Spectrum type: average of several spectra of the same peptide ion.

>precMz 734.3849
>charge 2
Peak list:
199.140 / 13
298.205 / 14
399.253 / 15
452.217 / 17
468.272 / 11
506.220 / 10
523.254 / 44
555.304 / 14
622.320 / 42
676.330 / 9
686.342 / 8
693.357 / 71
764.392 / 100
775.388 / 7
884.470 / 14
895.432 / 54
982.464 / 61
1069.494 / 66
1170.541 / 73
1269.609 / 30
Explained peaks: 452.217 [y3], 523.254 [y4], 622.320 [y5], 693.357 [y6], 764.392 [y7], 895.432 [y8], 982.464 [y9], 1069.494 [y10], 1170.541 [y11], 1269.609 [y12], 199.140 [b2], 298.205 [b3], 399.253 [b4], 775.388 [b8], 506.220 [y4-NH3], 676.330 [y6-NH3], 468.272 [b5-H2O], 555.304 [b6-H2O], 686.342 [b7-H2O]
Ranking:
1. VVVTSSMAAVAYNR | 99%
Chemical formula: C63H106N18O20S
Monoisotopic mass: 1466.7551 Da
Matched intensity: 98%
Bonds covered: 10 of 13
Residues the ladder does not order: Y12-R14

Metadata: Sample species: Zea mays. Peptides were fragmented with CID.